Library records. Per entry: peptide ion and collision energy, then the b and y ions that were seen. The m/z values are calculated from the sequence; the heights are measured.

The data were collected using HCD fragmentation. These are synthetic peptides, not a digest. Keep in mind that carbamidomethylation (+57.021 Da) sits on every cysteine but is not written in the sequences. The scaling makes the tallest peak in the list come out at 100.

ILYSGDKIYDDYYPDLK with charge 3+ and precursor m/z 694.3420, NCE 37
(147.11, 42) y1
(227.18, 42) b2
(260.20, 62) y2
(375.22, 9) y3
(472.28, 100) y4
(635.34, 10) y5
(777.41, 5) b7
(798.40, 10) y6
(913.43, 7) y7
(1028.46, 7) y8
(1191.52, 14) y9
(1304.60, 6) y10

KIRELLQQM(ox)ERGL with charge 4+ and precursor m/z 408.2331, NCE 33
(132.10, 35) y1
(189.12, 9) y2
(242.19, 2) b2
(264.17, 2) b4(2+)
(311.15, 2) y5(2+)
(320.71, 19) b5(2+)
(345.22, 38) y3
(377.25, 66) b6(2+)
(398.29, 2) b3
(441.28, 50) b7(2+)
(463.58, 4) y11(3+)
(474.27, 100) y4
(500.28, 28) b12(3+)
(501.28, 7) y12(3+)
(505.31, 10) b8(2+)
(527.33, 3) b4
(621.30, 24) y5
(640.41, 11) b5
(749.36, 2) y6
(753.50, 15) b6
(881.56, 5) b7

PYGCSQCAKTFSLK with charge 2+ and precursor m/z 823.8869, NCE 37
(147.11, 100) y1
(260.20, 37) y2
(261.12, 96) b2
(318.14, 69) b3
(347.23, 60) y3
(478.18, 24) b4
(494.30, 33) y4
(595.34, 66) y5
(693.27, 19) b6
(693.83, 25) y12(2+)
(723.44, 37) y6
(794.48, 45) y7
(954.51, 39) y8
(1169.60, 27) y10
(1329.63, 18) y11
(1386.65, 37) y12

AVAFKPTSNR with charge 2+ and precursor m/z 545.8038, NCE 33
(171.11, 19) b2
(175.12, 8) y1
(242.15, 26) b3
(287.65, 3) y5(2+)
(351.70, 10) y6(2+)
(389.22, 2) b4
(425.23, 3) y7(2+)
(460.75, 10) y8(2+)
(477.24, 2) y4
(510.29, 5) y9(2+)
(574.29, 100) y5
(702.39, 20) y6
(849.46, 16) y7
(920.49, 23) y8